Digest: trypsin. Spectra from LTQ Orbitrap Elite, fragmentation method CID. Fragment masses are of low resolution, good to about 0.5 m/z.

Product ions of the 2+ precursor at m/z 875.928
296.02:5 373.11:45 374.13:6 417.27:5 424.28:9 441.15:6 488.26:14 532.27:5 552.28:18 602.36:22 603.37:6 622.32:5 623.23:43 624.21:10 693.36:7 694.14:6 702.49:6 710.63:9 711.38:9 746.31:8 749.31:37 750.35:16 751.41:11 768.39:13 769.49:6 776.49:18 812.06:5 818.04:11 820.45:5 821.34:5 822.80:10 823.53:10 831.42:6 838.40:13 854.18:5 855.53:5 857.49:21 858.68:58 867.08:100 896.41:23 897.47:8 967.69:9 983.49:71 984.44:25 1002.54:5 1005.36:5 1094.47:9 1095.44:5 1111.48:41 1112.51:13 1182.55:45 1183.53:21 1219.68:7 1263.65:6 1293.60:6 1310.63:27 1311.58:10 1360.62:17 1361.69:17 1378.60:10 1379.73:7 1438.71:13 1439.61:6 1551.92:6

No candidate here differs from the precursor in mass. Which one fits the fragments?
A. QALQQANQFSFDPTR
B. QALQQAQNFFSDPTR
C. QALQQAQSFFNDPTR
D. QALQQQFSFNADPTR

Choice C (QALQQAQSFFNDPTR). The number of matched b and y ions is 12 for A, 14 for B, 19 for C and 12 for D.

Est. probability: 0.99
Fragment matches: 867.08 p-H2O++ | 983.49 y8 | 1182.55 y10 | 373.11 y3 | 623.23 b6-NH3 | 1111.48 y9 | 749.31 y6 | 1310.63 y11 | 896.41 y7 | 602.36 y5 | 1183.53 y10 isotope | 552.28 b5-NH3 | 776.49 y13++ | 1361.69 b12-NH3 | 1360.62 b12-H2O | 488.26 y4 | 838.40 b8-NH3 | 1438.71 y12 | 1112.51 y9 isotope | 768.39 b7 | 1311.58 y11 isotope | 624.21 b6-NH3 isotope | 1378.60 b12 | 1094.47 y9-NH3 | 424.28 b4-NH3 | 897.47 y7 isotope | 1379.73 b12 isotope | 603.37 y5 isotope | 374.13 y3 isotope | 769.49 b7 isotope | 1293.60 y11-NH3 | 1439.61 y12 isotope | 441.15 b4 | 1263.65 b11 | 1002.54 b9 | 812.06 y14++ | 622.32 b6-H2O | 1095.44 y9-NH3 isotope | 296.02 b3-NH3 | 855.53 b8